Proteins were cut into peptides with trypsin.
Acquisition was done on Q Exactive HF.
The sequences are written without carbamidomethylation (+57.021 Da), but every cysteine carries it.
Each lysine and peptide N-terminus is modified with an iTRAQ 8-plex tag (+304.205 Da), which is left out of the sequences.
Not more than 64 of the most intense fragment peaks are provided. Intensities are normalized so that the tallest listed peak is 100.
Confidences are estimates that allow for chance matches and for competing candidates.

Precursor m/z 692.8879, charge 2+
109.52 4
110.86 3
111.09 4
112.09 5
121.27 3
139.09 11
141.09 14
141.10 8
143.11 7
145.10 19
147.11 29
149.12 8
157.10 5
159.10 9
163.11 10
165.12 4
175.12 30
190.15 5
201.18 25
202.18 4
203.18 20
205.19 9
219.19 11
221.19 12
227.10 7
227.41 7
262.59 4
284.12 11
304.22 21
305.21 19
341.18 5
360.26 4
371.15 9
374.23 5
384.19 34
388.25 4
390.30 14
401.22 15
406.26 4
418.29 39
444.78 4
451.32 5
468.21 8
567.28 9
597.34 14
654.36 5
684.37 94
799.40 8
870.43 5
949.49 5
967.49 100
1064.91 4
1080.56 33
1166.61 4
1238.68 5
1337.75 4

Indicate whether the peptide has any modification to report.
No.

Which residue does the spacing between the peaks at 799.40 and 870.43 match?
The interval measures 71.03 and matches alanine (A), residue mass 71.04.

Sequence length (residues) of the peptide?
It contains 10 residues.

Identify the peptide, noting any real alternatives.
LPADSPVPER - 99%

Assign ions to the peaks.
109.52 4 ?
110.86 3 ?
111.09 4 ?
112.09 5 immonium R-NH3
121.27 3 ?
139.09 11 ?
141.09 14 ?
141.10 8 ?
143.11 7 ?
145.10 19 ?
147.11 29 ?
149.12 8 ?
157.10 5 ?
159.10 9 ?
163.11 10 ?
165.12 4 ?
175.12 30 y1
190.15 5 ?
201.18 25 ?
202.18 4 ?
203.18 20 ?
205.19 9 ?
219.19 11 ?
221.19 12 ?
227.10 7 internal-PE
227.41 7 ?
262.59 4 ?
284.12 11 internal-PAD
304.22 21 ?
305.21 19 ?
341.18 5 ?
360.26 4 ?
371.15 9 internal-PADS
374.23 5 ?
384.19 34 y3-NH3
388.25 4 ?
390.30 14 a1
401.22 15 y3
406.26 4 ?
418.29 39 b1
444.78 4 ?
451.32 5 ?
468.21 8 internal-PADSP
567.28 9 internal-PADSPV
597.34 14 y5
654.36 5 ?
684.37 94 y6
799.40 8 y7
870.43 5 y8
949.49 5 ?
967.49 100 y9
1064.91 4 ?
1080.56 33 ?
1166.61 4 ?
1238.68 5 ?
1337.75 4 ?